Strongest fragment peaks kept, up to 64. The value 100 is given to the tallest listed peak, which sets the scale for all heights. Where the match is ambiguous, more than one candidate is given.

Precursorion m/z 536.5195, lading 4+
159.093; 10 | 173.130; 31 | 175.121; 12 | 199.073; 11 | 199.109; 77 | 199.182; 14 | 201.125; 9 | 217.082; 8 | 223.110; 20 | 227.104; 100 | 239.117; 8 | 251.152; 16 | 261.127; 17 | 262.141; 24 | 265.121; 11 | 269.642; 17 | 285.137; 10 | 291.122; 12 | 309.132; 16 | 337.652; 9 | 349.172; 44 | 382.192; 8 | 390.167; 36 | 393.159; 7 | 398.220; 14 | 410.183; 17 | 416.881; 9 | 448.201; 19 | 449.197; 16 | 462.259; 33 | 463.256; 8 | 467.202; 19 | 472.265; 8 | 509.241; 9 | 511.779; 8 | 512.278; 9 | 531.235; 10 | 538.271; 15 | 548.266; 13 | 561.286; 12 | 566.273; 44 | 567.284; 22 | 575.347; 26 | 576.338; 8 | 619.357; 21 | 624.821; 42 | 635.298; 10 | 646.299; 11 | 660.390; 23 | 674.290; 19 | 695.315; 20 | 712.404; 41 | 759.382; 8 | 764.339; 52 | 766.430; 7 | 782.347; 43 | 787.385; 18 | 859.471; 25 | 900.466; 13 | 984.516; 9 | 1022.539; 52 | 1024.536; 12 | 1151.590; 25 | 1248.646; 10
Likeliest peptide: GNHTGVESLPEYFHLLSDK
Confidence: 99%
Mods: none | Elemental formula: C96H143N25O31 | Precursor error: +5.0 ppm | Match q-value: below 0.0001 | Neutral mass: 2142.049 Da
Peak labels:
  262.141 y2
  349.172 y3
  462.259 y4
  575.347 y5
  712.404 y6
  859.471 y7
  1022.539 y8
  511.779 y8^2+
  1151.590 y9
  1248.646 y10
  624.821 y10^2+
  416.881 y10^3+
  309.132 b3
  410.183 b4
  467.202 b5
  566.273 b6
  695.315 b7
  782.347 b8
  567.284 y9-H2O^2+
  291.122 b3-H2O
  393.159 b4-NH3
  449.197 b5-H2O
  548.266 b6-H2O
  764.339 b8-H2O
  173.130 SL-CO internal
  199.073 ES-H2O internal
  199.109 PE-CO internal
  201.125 SL internal
  217.082 ES internal
  227.104 PE internal
  239.117 HT internal
  251.152 HL internal
  285.137 FH internal
  390.167 PEY internal
  398.220 FHL internal
  448.201 YFH internal
  561.286 YFHL internal
  787.385 PEYFHL internal
  512.278 y8^2+ iso1

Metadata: Biological source: Bombyx mori. Recorded for this sample: material: whole animal; time: egg, freshly laid (white); stage: egg. The protein sample was treated with trypsin for digestion. The instrument in this experiment was Orbitrap Exploris 480; ions were fragmented by HCD.